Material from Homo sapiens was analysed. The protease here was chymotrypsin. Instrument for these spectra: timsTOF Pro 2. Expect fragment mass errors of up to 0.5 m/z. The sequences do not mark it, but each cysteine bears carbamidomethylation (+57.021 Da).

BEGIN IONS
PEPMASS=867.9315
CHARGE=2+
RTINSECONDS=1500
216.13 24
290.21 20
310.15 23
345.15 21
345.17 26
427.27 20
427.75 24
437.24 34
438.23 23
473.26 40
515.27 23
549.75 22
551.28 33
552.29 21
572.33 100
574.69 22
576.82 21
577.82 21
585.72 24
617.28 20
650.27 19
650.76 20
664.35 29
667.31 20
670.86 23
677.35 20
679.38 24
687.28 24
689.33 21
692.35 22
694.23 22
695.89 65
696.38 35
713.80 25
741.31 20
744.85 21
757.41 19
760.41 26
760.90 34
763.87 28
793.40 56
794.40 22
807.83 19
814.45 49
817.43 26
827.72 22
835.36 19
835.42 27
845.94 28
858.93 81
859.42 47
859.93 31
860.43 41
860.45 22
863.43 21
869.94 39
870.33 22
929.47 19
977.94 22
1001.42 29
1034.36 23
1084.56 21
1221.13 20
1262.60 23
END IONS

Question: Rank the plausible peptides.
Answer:
1) TNEKVELQELNDRF, probability 99%

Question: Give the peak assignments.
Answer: 216.13: b2, 345.17: b3, 437.24: y3, 473.26: b4, 551.28: y4, 572.33: b5, 664.35: y5, 695.89: y11 2+, 760.41: y12 2+, 793.40: y6, 794.40: y6 isotope, 814.45: b7, 817.43: y13 2+, 858.93: precursor-H2O 2+, 1262.60: y10

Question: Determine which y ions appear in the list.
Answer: y3, y4, y5, y6, y10, y11, y12 and y13.

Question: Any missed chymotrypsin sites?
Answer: 2; cleavage was missed after L7 and L10.

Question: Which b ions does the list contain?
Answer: b2, b3, b4, b5 and b7.